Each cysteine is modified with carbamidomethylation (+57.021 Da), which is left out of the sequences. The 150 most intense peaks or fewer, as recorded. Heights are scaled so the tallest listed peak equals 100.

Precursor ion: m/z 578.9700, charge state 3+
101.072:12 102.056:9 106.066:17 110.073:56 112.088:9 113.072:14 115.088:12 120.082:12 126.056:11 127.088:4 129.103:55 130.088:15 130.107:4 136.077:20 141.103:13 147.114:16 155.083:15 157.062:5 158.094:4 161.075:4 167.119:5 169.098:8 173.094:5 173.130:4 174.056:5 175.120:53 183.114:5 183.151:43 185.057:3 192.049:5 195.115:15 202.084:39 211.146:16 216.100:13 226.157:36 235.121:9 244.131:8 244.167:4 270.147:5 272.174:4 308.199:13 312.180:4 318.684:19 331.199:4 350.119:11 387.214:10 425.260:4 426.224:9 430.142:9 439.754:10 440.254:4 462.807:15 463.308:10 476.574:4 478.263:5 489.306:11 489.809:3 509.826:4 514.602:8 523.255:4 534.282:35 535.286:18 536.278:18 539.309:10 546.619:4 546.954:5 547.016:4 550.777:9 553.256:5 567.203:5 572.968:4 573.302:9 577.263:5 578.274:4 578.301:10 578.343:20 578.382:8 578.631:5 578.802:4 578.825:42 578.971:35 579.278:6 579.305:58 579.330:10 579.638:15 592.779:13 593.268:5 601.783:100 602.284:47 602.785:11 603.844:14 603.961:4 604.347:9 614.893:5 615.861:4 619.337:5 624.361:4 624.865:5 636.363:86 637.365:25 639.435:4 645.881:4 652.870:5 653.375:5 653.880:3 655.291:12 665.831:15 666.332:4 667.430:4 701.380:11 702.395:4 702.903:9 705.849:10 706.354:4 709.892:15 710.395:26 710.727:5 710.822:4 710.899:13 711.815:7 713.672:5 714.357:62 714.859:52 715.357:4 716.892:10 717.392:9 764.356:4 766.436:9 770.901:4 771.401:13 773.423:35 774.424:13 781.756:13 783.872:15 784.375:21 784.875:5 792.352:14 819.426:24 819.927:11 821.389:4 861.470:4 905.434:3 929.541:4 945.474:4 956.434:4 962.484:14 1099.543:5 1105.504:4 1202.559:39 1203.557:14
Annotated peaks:
mz,ion
175.120,y1 +R
312.180,y2 +H
426.224,y3 +N
539.309,y4 +L
636.363,y5 +P
318.684,y5^2
773.423,y6 +H
387.214,y6^2
945.474,y8 +GD
1105.504,y9 +C
553.256,y9^2
1202.559,y10 +P
601.783,y10^2
665.831,y11^2 +K
714.357,y12^2 +P
476.574,y12^3
770.901,y13^2 +L
819.426,y14^2 +P
546.619,y14^3
195.115,b2 +PP
308.199,b3 +L
962.484,b9
1099.543,b10 +H
158.094,y1-NH3
619.337,y5-NH3
592.779,y10-H2O^2
593.268,y10-NH3^2
705.849,y12-NH3^2
167.119,a2
572.968,parent-H2O^3
578.971,parent^3
183.151,int(PL-CO)
211.146,int(PL)
226.157,int(PK)
235.121,int(HP)
430.142,int(PCGD)
567.203,int(PCGDH)
655.291,int(PKPCGD)
110.073,immonium H
112.088,immonium R-NH3
546.954,y14^3 M+1
579.305,parent^3 M+1
579.638,parent^3 M+2
602.284,y10^2 M+1
602.785,y10^2 M+2
637.365,y5 M+1
666.332,y11^2 M+1
706.354,y12-NH3^2 M+1
714.859,y12^2 M+1
715.357,y12^2 M+2
774.424,y6 M+1
819.927,y14^2 M+1
1203.557,y10 M+1
Peptide matches:
1) PPLPKPCGDHPLNHR: confident
Matched intensity: 53%
Bond coverage: 13 of 14
Protein match: LIM domain-containing protein 1 (LIMD1, Q9UGP4)
Position in protein: 216-230
Organism: Homo sapiens
Precursor neutral mass: 1733.888 Da

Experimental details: The sample was sourced from Homo sapiens. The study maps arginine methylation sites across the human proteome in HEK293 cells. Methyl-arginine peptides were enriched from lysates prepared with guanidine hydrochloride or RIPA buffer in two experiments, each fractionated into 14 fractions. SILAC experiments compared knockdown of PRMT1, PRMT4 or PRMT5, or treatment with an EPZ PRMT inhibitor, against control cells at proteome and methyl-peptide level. The spectra were recorded with HCD fragmentation.